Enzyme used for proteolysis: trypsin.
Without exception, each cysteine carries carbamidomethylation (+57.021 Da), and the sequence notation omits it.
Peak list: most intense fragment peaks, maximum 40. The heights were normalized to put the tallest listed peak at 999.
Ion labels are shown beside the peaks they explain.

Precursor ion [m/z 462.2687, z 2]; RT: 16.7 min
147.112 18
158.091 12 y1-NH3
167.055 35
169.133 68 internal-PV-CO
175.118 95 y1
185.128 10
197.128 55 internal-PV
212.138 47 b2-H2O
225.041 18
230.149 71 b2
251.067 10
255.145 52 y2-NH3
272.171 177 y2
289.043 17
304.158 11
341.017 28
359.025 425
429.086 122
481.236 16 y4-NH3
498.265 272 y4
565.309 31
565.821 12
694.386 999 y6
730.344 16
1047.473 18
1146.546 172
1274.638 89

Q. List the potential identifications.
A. TKPVPEPR
Match confidence: 0.98